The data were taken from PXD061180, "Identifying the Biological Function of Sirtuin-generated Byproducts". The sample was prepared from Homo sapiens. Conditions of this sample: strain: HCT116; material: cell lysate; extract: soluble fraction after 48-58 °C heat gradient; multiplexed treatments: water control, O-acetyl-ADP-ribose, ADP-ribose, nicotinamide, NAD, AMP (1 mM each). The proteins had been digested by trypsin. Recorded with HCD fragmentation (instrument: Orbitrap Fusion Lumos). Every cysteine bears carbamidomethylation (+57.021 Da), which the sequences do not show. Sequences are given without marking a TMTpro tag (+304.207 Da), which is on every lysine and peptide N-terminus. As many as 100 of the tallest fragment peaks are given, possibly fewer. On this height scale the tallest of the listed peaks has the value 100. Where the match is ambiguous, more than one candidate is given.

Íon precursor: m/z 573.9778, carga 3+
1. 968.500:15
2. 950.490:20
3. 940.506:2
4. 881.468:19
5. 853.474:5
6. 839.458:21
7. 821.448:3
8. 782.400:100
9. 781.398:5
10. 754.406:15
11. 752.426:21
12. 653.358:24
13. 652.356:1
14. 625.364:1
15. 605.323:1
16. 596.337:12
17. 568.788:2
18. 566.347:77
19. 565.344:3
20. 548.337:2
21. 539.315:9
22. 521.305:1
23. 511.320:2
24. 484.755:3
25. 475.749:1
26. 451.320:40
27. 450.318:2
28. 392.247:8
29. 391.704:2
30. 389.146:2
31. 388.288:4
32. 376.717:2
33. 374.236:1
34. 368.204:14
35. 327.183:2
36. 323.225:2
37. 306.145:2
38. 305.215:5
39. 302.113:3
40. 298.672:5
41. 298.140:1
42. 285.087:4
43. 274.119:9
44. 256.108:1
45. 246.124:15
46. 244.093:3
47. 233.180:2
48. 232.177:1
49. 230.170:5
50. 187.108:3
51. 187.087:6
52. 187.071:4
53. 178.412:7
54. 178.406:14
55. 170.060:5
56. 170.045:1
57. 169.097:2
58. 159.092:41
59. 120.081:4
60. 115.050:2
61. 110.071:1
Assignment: SFGGEVSWDK
Conf.: 0.99
Chemical formula: C66[13C]14H120N14[15N]4O23
Explained intensity: 86%
Protein match: Pescadillo homolog (PES1, O00541)
Organism: Homo sapiens
Precursor neutral mass: 1718.912 Da
Order not shown by the fragments: none
Fragment matches:
internal-GG	115.050
imm. F	120.081
imm. W	159.092
internal-VS-H2O	169.097
internal-GE	187.071
internal-VS	187.108
internal-GGE	244.093
internal-SW-CO	246.124
internal-SW-H2O	256.108
internal-SW	274.119
internal-WD	302.113
tag ion	305.215
y3-NH3++	368.204
y3++	376.717
internal-SWD	389.146
b1+	392.247
y1+	451.320
a2+	511.320
b2-H2O+	521.305
b2+	539.315
y2-H2O+	548.337
y2+	566.347
b3+	596.337
a4+	625.364
b4+	653.358
y3+	752.426
a5+	754.406
b5+	782.400
y4-H2O+	821.448
y4+	839.458
a6+	853.474
b6+	881.468
a7+	940.506
b7-H2O+	950.490
b7+	968.500